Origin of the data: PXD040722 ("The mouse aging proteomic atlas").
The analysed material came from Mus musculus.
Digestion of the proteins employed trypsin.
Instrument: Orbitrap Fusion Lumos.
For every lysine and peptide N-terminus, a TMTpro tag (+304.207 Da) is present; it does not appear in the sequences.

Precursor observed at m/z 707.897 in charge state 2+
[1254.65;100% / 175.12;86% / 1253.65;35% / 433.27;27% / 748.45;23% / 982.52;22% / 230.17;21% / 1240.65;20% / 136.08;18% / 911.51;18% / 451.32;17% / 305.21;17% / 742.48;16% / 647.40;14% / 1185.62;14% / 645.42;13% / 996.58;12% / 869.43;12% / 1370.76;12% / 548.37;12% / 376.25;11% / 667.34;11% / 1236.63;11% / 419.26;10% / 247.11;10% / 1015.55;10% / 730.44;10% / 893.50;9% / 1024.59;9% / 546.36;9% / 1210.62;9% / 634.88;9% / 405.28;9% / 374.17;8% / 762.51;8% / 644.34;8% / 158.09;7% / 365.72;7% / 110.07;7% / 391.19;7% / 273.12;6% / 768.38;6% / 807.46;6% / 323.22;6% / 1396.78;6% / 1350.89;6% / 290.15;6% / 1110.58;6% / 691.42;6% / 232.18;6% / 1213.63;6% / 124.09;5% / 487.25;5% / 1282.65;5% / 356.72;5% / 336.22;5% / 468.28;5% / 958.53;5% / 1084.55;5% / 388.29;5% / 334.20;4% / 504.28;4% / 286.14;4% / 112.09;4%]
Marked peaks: 175.12 = y1, 290.15 = y2, 391.19 = y3, 504.28 = y4, 667.34 = y5, 768.38 = y6, 869.43 = y7, 982.52 = y8, 433.27 = b1, 546.36 = b2, 647.40 = b3, 748.45 = b4, 911.51 = b5, 1024.59 = b6, 158.09 = y1-NH3, 273.12 = y2-NH3, 374.17 = y3-NH3, 487.25 = y4-NH3, 730.44 = b4-H2O, 893.50 = b5-H2O, 405.28 = a1, 112.09 = Imm-R-NH3, 136.08 = Imm-Y, 305.21 = tag ion
Candidates:
1. QLTTYLTDR (99%)
Calculated mass: 1413.7788 Da | Protein's organism: Mus musculus | Order not shown by the fragments: none